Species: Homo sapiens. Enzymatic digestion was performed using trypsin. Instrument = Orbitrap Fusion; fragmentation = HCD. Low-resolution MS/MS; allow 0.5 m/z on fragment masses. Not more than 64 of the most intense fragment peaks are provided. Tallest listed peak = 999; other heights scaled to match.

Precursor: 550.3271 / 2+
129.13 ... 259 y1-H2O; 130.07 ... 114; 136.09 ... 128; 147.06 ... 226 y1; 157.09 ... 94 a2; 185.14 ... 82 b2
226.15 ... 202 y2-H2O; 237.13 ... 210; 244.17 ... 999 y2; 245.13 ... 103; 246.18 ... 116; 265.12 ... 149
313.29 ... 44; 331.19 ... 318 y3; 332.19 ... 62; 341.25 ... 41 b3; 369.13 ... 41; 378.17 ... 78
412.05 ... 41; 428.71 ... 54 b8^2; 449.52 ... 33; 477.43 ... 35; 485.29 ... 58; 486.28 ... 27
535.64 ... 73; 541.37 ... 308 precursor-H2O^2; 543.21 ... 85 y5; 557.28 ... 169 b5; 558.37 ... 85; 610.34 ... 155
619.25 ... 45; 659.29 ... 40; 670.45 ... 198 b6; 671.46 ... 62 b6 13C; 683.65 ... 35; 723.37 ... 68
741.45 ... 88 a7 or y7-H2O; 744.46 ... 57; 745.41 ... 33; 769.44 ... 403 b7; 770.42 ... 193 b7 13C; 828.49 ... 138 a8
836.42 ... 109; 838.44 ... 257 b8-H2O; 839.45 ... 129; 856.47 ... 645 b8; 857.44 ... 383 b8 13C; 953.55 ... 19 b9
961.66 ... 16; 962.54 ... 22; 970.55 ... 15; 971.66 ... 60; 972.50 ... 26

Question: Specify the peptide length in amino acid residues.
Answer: 10 residues.

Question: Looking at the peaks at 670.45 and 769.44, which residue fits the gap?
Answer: For a gap of 98.99, the match is valine (V), with residue mass 99.07.

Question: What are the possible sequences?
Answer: ALRTDLVSPK (secure, 99%)

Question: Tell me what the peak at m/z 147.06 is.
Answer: The annotation at m/z 147.06 is y1, which stands for the last residue (K), charge 1+.

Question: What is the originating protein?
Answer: Sphingomyelin phosphodiesterase 4 (SMPD4, Q9NXE4), residues 491 to 500.